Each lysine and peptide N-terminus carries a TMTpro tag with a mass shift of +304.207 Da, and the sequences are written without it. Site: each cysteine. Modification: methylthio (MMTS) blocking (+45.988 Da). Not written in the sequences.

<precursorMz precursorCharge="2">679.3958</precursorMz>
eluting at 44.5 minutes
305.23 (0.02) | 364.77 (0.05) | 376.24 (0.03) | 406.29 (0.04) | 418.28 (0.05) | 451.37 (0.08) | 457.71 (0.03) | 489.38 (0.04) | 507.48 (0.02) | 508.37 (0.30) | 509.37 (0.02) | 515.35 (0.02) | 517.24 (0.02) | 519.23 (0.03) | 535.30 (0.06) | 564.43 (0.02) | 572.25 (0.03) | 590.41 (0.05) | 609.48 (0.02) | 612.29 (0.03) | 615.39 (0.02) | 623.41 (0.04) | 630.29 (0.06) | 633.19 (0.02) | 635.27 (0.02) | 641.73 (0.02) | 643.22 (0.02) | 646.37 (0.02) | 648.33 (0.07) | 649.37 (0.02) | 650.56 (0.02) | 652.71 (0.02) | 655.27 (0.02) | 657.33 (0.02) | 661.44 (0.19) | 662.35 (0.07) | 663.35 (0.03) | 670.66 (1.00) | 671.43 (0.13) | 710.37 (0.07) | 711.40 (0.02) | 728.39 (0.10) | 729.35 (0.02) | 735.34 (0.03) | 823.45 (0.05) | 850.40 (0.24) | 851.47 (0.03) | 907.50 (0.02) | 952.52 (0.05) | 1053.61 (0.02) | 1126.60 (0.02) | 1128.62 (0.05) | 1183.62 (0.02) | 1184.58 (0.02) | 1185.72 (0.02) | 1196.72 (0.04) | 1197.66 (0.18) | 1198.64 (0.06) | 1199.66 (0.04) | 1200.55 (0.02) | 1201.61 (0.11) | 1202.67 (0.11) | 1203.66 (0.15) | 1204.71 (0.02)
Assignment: TELSDGK, 99%
Modified residues: only the fixed ones; Source protein: Nuclear receptor coactivator 7 (NCOA7, Q8NI08); Residues: 543-549; Observed mass: 1356.777 Da; Residues the ladder does not order: none
Fragment ions:
  451.37 y1 +K
  508.37 y2 +G
  623.41 y3 +D
  710.37 y4 +S
  823.45 y5 +L
  952.52 y6 +E
  406.29 b1 +T
  535.30 b2 +E
  648.33 b3 +L
  735.34 b4 +S
  850.40 b5 +D
  907.50 b6 +G
  517.24 b2-H2O
  630.29 b3-H2O
  670.66 parent-H2O++
  509.37 y2 iso1
  649.37 b3 iso1
  711.40 y4 iso1
  851.47 b5 iso1

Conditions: Species sampled: Homo sapiens. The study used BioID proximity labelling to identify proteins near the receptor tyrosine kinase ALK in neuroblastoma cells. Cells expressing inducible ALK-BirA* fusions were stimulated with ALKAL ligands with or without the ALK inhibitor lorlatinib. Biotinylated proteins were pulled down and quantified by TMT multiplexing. Conditions of this sample: strain: neuroblastoma cell line expressing inducible ALK-BirA*; material: cells; extract: streptavidin pull-down of biotinylated proteins. Digestion enzyme: trypsin. MS/MS on Orbitrap Fusion Lumos, fragmentation by CID. The fragment scans are low resolution (about ±0.5 m/z).